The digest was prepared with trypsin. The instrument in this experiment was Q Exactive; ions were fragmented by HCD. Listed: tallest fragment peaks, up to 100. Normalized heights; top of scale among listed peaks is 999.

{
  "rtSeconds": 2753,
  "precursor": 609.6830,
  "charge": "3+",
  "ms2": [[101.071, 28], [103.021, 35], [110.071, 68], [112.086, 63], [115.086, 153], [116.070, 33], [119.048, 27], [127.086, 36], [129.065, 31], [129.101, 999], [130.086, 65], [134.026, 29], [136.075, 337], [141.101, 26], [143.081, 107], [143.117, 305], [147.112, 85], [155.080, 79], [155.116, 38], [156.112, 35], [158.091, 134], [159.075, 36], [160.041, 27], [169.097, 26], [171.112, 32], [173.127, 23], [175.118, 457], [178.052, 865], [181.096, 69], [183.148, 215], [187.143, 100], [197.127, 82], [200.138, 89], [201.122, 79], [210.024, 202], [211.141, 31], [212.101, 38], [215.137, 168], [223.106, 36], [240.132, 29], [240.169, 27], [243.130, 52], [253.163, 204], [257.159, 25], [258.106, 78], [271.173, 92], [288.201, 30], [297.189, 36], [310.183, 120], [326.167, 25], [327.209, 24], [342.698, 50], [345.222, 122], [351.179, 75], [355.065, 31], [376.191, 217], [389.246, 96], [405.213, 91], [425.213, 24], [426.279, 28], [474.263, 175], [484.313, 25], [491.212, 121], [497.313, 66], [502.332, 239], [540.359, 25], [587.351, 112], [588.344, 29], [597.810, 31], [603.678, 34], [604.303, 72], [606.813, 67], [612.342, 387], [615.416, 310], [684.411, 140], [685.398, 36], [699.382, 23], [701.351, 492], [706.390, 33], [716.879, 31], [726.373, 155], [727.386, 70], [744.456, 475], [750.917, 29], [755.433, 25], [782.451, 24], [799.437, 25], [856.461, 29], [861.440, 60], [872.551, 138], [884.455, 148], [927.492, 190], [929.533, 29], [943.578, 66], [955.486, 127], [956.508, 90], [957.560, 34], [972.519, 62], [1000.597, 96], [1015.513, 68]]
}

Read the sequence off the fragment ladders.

Neutral mass 1826.027 Da (precursor m/z 609.6830, 3+).

y-ion series, C-terminus onward, starting at 19.018 (water plus a proton):
y1 175.118: +156.100 = R
y2 288.201: +113.083 = L/I
y3 389.246: +101.045 = T
y4 502.332: +113.086 = L/I
y5 615.416: +113.084 = L/I
y6 744.456: +129.040 = E
y7 872.551: +128.095 = K
y8 943.578: +71.027 = A
y9 1000.597: +57.019 = G
Last y ion to MH+: 826.44 = an unassigned stretch

b series (read from the N-terminus; start 1.007, a proton):
b1 171.112: +170.105 = L/I with the terminal +57.02
b2 327.209: +156.097 = R
b3 426.279: +99.070 = V
b4 497.313: +71.034 = A
b5 612.342: +115.029 = D
b6 726.373: +114.031 = N
b8 884.455: +158.082 = possibly A + S, or G + T
b9 955.486: +71.031 = A

Joining the ladders at b 726.373 and y 1000.597: 101.07 = T

The peptide assignment is (cam)-LRVADNTGAKEILTIR, for which the calculated mass is 1826.037 Da. Caveat: nothing in these steps tells L from I.

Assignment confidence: very likely, 90%
Fragment matches:
112.086  imm. R-NH3
143.117  a1
158.091  y1-NH3
171.112  b1
175.118  y1
257.159  internal GAK
271.173  y2-NH3
288.201  y2
310.183  b2-NH3
327.209  b2
389.246  y3
405.213  b7-H2O 2+
426.279  b3
484.313  y4-H2O
497.313  b4
502.332  y4
597.810  b11-H2O 2+
603.678  precursor-H2O 3+
606.813  b11 2+
612.342  b5
615.416  y5
726.373  b6
744.456  y6
750.917  y14 2+
856.461  a8
872.551  y7
884.455  b8
927.492  a9
943.578  y8
955.486  b9
1000.597  y9